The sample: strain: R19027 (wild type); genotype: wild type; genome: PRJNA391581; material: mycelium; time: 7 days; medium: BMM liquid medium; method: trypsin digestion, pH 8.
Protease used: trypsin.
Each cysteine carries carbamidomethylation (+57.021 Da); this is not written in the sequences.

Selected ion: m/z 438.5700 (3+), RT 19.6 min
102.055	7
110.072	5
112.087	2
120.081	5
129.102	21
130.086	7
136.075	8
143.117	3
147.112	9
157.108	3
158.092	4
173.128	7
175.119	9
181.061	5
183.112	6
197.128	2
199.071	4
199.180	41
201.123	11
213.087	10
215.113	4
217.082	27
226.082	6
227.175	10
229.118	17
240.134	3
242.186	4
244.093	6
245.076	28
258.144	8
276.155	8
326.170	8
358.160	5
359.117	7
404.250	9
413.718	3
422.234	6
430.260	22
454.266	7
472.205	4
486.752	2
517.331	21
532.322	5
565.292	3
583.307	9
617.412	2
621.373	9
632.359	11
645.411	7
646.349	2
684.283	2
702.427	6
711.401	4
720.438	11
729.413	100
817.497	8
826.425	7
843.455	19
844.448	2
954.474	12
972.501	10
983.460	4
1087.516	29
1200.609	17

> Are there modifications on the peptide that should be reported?
Nope.

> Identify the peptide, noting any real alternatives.
ILDENPDLKEK
Match probability: 99%

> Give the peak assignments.
ion	m/z
y6	729.413
a2	199.180
y9	1087.516
int DE	245.076
int DE-CO	217.082
y4	517.331
y1-H2O	129.102
y7	843.455
int LD	229.118
y10	1200.609
y5	632.359
int LD-CO	201.123
b2	227.175
int PD	213.087
y8	972.501
y1	147.112
int PDLKE	583.307
y3	404.250
y2-H2O	258.144
int PDL	326.170
y2	276.155
y7-NH3	826.425
E immonium	102.055
int PDLK	454.266
y1-NH3	130.086
int DEN	359.117
int EN	244.093
y7^2	422.234
int EN-H2O	226.082
int LDE	358.160
y6-H2O	711.401
int LK	242.186
int LDEN	472.205
y7-NH3^2	413.718
y8^2	486.752
Likely interfering peptide: RVYILGR (2+), giving y1 175.119, b4 532.322, y5 621.373, b5 645.411, b6 702.427, y6 720.438